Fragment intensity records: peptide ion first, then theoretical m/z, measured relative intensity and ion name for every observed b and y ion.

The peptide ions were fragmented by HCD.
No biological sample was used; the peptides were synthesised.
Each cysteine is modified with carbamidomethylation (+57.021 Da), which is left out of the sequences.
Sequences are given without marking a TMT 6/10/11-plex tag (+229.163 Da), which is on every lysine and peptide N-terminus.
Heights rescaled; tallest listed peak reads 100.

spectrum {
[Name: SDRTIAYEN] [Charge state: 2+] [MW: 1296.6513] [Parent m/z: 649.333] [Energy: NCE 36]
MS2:
583.306,100.0 (b8^2+)
518.785,36.0 (b7^2+)
432.229,27.0 (b2)
437.253,27.0 (b6^2+)
133.061,20.0 (y1)
345.193,16.0 (b4^2+)
866.437,13.0 (y7)
401.735,12.0 (b5^2+)
873.499,11.0 (b6)
1036.562,9.0 (b7)
262.103,8.0 (y2)
317.202,5.0 (b1)
588.330,4.0 (b3)
1165.605,4.0 (b8)
802.462,3.0 (b5)
}

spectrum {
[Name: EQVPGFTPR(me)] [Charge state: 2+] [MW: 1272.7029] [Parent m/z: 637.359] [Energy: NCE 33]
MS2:
586.340,100.0 (b3)
688.378,77.0 (y6)
487.271,60.0 (b2)
359.213,46.0 (b1)
988.530,32.0 (b7)
887.482,21.0 (b6)
915.505,20.0 (y8)
189.135,18.0 (y1)
286.187,14.0 (y2)
740.414,14.0 (b5)
787.446,14.0 (y7)
591.325,6.0 (y5)
387.235,5.0 (y3)
1085.583,3.0 (b8)
534.303,2.0 (y4)
683.393,2.0 (b4)
}

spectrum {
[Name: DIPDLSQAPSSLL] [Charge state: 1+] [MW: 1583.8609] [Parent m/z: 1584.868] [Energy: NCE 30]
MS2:
1069.573,100.0 (b8)
998.536,38.0 (b7)
670.361,29.0 (b4)
458.281,27.0 (b2)
783.445,21.0 (b5)
1127.594,17.0 (y11)
1453.774,15.0 (b12)
870.477,13.0 (b6)
345.197,10.0 (b1)
1340.690,9.0 (b11)
516.303,7.0 (y5)
587.340,4.0 (y6)
1253.657,4.0 (b10)
1240.678,3.0 (y12)
}

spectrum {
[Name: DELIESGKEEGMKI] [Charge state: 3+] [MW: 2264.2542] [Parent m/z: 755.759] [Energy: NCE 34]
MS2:
345.197,100.0 (b1)
474.240,46.4 (b2)
700.408,45.4 (b4)
718.913,44.3 (y9^2+)
587.324,43.3 (b3)
783.434,38.1 (y10^2+)
730.406,37.1 (b9^2+)
677.422,32.0 (y4)
829.450,32.0 (b5)
839.976,29.9 (y11^2+)
665.885,24.7 (b8^2+)
794.927,22.7 (b10^2+)
961.039,20.6 (y13^2+)
489.360,19.6 (y2)
896.518,19.6 (y12^2+)
935.507,18.6 (y6)
806.464,16.5 (y5)
675.397,14.4 (y8^2+)
916.482,10.3 (b6)
823.438,9.3 (b11^2+)
132.102,7.2 (y1)
}

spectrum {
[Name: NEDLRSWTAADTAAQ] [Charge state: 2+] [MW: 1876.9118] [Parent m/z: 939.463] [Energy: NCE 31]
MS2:
744.868,100.0 (b11^2+)
866.429,59.0 (b14^2+)
830.910,52.0 (b13^2+)
588.283,43.0 (b3)
795.391,29.0 (b12^2+)
1290.644,19.0 (y12)
147.076,15.0 (y1)
218.114,12.0 (y2)
687.354,7.0 (b10^2+)
589.283,6.0 (y11^2+)
473.256,5.0 (b2)
651.836,5.0 (b9^2+)
344.213,4.0 (b1)
1488.728,4.0 (b11)
289.151,2.0 (y3)
565.793,2.0 (b7^2+)
616.317,2.0 (b8^2+)
701.367,2.0 (b4)
1177.560,2.0 (y11)
1231.627,2.0 (b8)
1373.701,2.0 (b10)
1405.671,2.0 (y13)
1660.813,2.0 (b13)
390.198,1.0 (y4)
1130.579,1.0 (b7)
1302.664,1.0 (b9)
1731.850,1.0 (b14)
}

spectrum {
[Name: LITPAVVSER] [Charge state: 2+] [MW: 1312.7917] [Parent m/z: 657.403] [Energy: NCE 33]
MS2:
343.254,100.0 (b1)
971.552,100.0 (y9)
175.119,86.0 (y1)
757.420,84.0 (y7)
858.468,68.0 (y8)
557.386,62.0 (b3)
824.544,60.0 (b6)
456.338,55.0 (b2)
725.476,45.0 (b5)
923.613,31.0 (b7)
1139.687,29.0 (b9)
1010.645,13.0 (b8)
391.194,9.0 (y3)
490.262,4.0 (y4)
304.162,3.0 (y2)
589.330,3.0 (y5)
}

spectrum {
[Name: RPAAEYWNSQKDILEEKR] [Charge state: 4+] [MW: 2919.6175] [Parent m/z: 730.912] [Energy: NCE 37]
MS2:
508.819,100.0 (y6^2+)
266.692,52.9 (y2^2+)
386.271,47.1 (b1)
175.119,41.2 (y1)
331.213,29.4 (y3^2+)
377.724,23.5 (b5^2+)
917.504,23.5 (b6)
953.005,23.5 (b12^2+)
845.792,17.7 (y17^3+)
916.176,17.7 (b17^3+)
459.256,11.8 (b6^2+)
552.295,11.8 (b7^2+)
609.317,11.8 (b8^2+)
635.672,11.8 (b12^3+)
754.441,11.8 (b5)
909.528,11.8 (y11^2+)
532.377,5.9 (y2)
568.673,5.9 (y10^3+)
723.069,5.9 (y13^3+)
852.506,5.9 (y10^2+)
}